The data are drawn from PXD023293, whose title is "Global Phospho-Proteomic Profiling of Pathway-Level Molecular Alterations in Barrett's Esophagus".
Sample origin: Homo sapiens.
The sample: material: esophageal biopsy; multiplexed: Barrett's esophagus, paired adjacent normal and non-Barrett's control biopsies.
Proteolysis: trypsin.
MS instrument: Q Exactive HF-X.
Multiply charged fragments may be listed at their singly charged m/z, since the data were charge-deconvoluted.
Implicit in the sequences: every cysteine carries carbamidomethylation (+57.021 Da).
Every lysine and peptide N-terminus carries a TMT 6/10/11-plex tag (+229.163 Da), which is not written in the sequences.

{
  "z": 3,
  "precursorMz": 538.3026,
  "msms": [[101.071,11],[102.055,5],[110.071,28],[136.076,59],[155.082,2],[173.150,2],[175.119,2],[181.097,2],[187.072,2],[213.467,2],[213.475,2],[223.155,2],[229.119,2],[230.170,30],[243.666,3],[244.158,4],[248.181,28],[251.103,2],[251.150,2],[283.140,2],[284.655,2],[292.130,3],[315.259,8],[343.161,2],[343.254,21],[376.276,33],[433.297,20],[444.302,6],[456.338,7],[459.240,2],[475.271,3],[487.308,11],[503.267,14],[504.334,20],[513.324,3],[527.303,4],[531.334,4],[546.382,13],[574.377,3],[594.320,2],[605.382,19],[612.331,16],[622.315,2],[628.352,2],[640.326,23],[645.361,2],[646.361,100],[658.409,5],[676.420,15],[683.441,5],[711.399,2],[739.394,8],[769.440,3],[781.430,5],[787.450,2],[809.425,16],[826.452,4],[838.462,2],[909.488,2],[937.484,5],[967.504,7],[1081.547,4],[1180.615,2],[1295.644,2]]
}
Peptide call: ITSDYQATQK (confidence 99%)
Molecular formula: C65[13C]8H119N15[15N]2O23; Precursor mass error: -0.9 ppm; Protein: Desmoglein-3 (DSG3, P32926); Order taken from the database: none
Peak assignments:
y1: 376.276
y2: 504.334
y3: 605.382
y4: 676.420
b1: 343.254
b2: 444.302
b3: 531.334
b4: 646.361
b5: 809.425
b6: 937.484
y2-NH3: 487.308
y2-NH3^2+: 244.158
y4-H2O: 658.409
y5-NH3: 787.450
y6-H2O^2+: 475.271
b3-H2O: 513.324
b4-H2O: 628.352
a1: 315.259
a5: 781.430
a6: 909.488
int. YQ: 292.130
Imm-Q: 101.071
Imm-Y: 136.076
cleaved tag: 230.170